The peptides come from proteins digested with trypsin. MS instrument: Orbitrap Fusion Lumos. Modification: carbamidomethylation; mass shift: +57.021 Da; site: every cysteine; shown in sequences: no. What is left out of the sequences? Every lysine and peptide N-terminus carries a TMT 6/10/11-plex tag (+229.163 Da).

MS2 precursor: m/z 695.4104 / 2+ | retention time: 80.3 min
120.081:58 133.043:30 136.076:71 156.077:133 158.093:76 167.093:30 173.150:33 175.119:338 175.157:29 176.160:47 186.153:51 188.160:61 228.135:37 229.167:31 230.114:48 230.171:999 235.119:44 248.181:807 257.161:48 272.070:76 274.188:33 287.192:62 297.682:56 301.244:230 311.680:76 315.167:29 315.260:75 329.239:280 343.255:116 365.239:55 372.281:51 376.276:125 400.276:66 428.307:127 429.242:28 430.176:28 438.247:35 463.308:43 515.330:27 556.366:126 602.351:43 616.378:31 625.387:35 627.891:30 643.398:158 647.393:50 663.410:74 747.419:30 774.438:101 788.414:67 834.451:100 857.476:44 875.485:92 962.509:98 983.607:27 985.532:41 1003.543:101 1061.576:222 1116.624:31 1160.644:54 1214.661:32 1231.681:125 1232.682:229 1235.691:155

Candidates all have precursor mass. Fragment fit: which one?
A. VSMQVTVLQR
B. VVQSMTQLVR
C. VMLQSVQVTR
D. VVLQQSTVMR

(B)
Matched b and y ion counts: 7 for A, 16 for B, 4 for C and 5 for D.

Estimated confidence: confident
Annotated peaks:
y1 +R	175.119
y2 +V	274.188
y4 +QL	515.330
y5 +T	616.378
y6 +M	747.419
y7 +S	834.451
y8 +Q	962.509
y9 +V	1061.576
b1 +V	329.239
b2 +V	428.307
b3 +Q	556.366
b4 +S	643.398
b5 +M	774.438
b6 +T	875.485
b7 +Q	1003.543
b8 +L	1116.624
y1-NH3	158.093
y2-NH3	257.161
b4-H2O	625.387
b6-H2O	857.476
b7-H2O	985.532
a1	301.244
internal VQS	315.167
intact tag	230.171